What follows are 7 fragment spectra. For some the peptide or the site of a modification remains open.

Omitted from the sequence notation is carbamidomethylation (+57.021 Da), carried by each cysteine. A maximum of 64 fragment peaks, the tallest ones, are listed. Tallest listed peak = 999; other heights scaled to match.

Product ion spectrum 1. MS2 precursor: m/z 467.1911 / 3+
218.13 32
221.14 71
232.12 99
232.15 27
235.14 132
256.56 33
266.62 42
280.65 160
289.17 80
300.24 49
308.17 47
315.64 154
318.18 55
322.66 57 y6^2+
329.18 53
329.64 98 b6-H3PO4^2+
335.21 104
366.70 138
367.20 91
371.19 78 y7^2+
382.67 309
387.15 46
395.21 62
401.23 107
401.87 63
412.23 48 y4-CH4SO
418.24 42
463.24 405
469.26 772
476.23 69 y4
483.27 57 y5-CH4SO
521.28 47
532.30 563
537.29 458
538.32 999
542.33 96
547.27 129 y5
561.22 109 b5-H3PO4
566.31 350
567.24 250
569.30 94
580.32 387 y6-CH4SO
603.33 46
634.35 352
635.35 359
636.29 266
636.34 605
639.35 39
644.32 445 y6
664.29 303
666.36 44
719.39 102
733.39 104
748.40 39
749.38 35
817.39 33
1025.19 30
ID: S(ph)RGPT(ph)PPAM(ox)GPR (0.90)
Taxon: Homo sapiens | Observed mass: 1398.551 Da

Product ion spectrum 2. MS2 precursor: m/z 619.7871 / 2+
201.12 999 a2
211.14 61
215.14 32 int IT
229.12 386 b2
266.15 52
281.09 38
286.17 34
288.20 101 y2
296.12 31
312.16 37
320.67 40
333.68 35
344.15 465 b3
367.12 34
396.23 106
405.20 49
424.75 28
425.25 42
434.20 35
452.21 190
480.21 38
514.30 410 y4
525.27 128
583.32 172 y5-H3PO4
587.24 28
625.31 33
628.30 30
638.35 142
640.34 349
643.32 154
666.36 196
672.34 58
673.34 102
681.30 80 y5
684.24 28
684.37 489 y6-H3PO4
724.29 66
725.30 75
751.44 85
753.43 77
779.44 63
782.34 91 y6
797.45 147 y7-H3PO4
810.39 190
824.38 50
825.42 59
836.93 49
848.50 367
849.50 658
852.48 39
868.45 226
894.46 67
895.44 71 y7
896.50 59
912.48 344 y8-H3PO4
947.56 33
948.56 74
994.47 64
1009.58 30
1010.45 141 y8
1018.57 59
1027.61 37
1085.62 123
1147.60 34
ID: DLDITS(ph)PELR (0.99)
Taxon: Homo sapiens | Observed mass: 1237.560 Da

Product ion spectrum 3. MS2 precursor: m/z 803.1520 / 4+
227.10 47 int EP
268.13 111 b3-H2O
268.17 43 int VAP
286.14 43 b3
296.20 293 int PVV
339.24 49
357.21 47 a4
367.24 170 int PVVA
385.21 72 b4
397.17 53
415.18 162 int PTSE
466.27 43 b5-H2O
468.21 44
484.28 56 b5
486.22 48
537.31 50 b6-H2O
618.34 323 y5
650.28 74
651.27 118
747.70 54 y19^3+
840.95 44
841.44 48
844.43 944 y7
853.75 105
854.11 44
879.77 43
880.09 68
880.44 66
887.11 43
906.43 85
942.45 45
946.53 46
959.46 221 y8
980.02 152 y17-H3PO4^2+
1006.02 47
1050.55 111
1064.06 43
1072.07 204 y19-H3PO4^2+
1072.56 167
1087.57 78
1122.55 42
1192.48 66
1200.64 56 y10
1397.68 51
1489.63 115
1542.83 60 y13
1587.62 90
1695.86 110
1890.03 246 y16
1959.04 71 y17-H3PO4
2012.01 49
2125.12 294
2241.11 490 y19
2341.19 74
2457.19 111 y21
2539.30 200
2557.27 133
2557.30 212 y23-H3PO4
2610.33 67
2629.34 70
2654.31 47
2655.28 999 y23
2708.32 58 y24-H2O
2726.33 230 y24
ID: TSPVVAPTSEPSS(ph)PLHTQLLKDPEPAFQR (0.95)
Taxon: Homo sapiens | Observed mass: 3208.579 Da

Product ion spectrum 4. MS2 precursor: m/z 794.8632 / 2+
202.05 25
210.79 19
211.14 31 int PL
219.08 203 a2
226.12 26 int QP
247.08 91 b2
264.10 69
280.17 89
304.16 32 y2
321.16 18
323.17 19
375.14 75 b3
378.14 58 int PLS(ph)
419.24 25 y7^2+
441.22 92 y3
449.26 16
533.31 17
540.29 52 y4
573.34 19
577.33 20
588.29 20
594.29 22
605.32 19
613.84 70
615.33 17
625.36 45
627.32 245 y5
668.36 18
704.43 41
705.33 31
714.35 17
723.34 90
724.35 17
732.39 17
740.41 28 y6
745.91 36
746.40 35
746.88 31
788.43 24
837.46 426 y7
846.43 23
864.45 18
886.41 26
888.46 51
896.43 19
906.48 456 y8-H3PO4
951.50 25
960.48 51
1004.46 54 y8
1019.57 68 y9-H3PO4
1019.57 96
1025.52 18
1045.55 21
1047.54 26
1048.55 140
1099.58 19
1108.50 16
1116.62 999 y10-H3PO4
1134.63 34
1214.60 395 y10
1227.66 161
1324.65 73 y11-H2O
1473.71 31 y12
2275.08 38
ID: DMQPLS(ph)PISVHER (0.99)
Taxon: Homo sapiens | Observed mass: 1587.712 Da

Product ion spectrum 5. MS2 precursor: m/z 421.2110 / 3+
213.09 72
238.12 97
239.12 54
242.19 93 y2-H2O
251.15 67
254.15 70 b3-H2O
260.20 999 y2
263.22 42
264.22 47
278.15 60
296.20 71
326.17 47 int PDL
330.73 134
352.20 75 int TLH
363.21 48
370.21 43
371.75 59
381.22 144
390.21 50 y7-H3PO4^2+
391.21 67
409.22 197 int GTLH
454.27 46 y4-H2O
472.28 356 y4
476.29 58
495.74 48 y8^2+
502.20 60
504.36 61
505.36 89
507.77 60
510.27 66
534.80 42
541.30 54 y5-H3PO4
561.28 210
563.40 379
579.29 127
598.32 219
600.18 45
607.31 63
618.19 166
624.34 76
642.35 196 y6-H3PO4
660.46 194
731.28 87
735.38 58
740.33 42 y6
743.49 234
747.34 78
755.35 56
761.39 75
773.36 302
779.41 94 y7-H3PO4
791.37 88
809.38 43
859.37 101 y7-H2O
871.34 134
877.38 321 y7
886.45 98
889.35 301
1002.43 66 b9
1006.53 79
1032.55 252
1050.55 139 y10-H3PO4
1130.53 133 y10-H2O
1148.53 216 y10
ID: IGTLHTS(ph)PDLK (0.95)
Taxon: Homo sapiens | Observed mass: 1260.611 Da

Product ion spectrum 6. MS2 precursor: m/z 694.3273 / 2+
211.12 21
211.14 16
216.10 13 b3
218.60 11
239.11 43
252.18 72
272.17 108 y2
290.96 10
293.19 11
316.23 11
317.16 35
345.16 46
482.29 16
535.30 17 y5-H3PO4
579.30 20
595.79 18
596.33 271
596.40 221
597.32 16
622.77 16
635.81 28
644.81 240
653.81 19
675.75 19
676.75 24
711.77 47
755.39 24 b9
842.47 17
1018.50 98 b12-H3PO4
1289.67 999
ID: SAGAGSPARPPS(ph)PR (0.60)
Observed mass: 1386.640 Da

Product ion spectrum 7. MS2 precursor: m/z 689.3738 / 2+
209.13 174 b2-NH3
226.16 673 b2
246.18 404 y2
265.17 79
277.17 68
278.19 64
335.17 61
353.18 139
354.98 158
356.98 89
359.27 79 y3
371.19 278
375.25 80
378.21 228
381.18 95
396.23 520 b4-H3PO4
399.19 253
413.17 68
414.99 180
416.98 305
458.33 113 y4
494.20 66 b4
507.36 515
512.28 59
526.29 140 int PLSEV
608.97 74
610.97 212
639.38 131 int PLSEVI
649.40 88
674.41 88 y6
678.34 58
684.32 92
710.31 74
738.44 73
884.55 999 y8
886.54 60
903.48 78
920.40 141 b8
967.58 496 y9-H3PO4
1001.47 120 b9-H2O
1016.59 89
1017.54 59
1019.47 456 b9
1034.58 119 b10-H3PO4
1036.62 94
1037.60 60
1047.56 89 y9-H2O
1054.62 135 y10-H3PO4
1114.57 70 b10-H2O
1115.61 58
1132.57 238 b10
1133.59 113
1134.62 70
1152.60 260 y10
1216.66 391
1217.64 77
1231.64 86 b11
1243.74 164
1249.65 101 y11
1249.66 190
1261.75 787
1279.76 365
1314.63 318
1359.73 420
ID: KPST(ph)PLSEVIVK (0.65) or KPS(ph)TPLSEVIVK (0.30)
Positional isomers that this scan does not fully resolve.
Taxon: Homo sapiens | Observed mass: 1376.733 Da

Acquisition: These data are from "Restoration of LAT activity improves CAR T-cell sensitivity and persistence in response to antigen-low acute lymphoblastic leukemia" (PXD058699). Species: Homo sapiens. Proteolysis was carried out with trypsin. Source instrument: Q Exactive HF-X. Fragment m/z values are singly charged equivalents where a charge could be assigned, and as recorded otherwise.